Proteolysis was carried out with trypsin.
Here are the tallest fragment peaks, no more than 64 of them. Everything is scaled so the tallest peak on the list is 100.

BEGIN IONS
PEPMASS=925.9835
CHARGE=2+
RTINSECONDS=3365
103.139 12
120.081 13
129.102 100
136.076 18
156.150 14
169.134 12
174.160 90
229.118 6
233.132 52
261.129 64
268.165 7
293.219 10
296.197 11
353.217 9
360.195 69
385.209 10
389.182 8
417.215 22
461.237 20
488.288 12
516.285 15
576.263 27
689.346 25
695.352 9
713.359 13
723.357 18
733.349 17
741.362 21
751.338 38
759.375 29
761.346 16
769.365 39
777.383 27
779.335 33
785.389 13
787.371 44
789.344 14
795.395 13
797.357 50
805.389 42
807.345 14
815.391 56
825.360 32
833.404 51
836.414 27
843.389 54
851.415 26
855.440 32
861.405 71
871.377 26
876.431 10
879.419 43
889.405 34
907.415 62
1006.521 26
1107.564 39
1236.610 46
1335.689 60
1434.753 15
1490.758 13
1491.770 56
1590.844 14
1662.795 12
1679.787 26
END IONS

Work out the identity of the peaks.
* 120.081 = immonium F
* 129.102 = y1-H2O
* 233.132 = a2
* 261.129 = b2
* 296.197 = b3-CH4SO
* 353.217 = b4-CH4SO
* 360.195 = b3
* 385.209 = internal-GVVE
* 417.215 = b4
* 461.237 = y4
* 488.288 = a5
* 516.285 = b5
* 576.263 = y5
* 689.346 = y6
* 836.414 = y7
* 1006.521 = y9
* 1107.564 = y10
* 1236.610 = y11
* 1335.689 = y12
* 1434.753 = y13
* 1491.770 = y14
* 1590.844 = y15

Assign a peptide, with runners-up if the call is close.
M(+15.99)LVGVVETGLFIDNAEK
Match probability: 99%

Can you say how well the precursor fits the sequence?
Taking 925.9821 as the calculated m/z, the error equals +1.6 ppm.